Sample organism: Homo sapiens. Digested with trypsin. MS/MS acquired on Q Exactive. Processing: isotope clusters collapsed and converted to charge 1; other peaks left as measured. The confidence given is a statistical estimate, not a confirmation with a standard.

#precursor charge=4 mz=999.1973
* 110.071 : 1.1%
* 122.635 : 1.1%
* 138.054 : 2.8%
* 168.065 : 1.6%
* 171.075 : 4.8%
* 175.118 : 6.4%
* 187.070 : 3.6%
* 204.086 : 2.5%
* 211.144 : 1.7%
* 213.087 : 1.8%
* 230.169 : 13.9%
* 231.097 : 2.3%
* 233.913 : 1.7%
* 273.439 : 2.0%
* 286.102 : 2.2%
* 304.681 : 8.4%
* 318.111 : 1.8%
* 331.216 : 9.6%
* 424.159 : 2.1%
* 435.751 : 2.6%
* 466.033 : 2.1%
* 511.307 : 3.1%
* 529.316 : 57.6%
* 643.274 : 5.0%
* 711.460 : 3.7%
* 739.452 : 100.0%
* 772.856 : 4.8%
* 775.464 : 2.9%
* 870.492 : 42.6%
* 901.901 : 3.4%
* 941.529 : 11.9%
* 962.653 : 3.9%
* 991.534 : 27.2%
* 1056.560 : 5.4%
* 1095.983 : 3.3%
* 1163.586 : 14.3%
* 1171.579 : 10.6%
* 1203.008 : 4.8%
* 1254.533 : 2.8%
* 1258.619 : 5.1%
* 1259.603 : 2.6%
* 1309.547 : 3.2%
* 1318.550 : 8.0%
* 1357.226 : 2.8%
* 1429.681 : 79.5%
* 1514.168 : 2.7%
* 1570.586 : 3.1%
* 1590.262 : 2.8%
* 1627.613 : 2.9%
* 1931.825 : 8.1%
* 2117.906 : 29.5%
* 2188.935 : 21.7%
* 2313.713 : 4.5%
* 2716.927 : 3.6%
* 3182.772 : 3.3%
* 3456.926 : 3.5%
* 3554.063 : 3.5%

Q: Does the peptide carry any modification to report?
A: Yes, it bears a TMT 6/10/11-plex tag on the N-terminus, deamidation on N8 and a TMT 6/10/11-plex tag on K30.

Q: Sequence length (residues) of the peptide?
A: A total of 32 residues.

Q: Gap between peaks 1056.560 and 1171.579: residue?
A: Taking the difference yields 115.019, in agreement with aspartate (D), residue mass 115.027.

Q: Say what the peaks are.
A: imm(H) 110.071, y1 175.118, internal AN(deam) 187.070, internal PL 211.144, internal TE-H2O 213.087, whole tag 230.169, internal TE 231.097, internal MAN(deam) 318.111, b1 331.216, b3-H2O 511.307, b3 529.316, internal PLMAN(deam)D 643.274, a5 711.460, b5 739.452, y11^2 772.856, y4 775.464, b6 870.492, y13^2 901.901, b7 941.529, y6 991.534, b8 1056.560, y8 1163.586, b9 1171.579, y19^2 1203.008, b10 1258.619, y21-NH3^2 1309.547, y10 1429.681, y14 1931.825, y16 2117.906, y17 2188.935

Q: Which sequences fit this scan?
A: {"(tmt)-TPTPLMAN(deam)DSTETSEAGEEEEDHEGDSENK(tmt)ER": "95%"}

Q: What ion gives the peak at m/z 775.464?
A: The ion y4 gives the peak at m/z 775.464; it corresponds to the last 4 residues (NKER), charge 1+.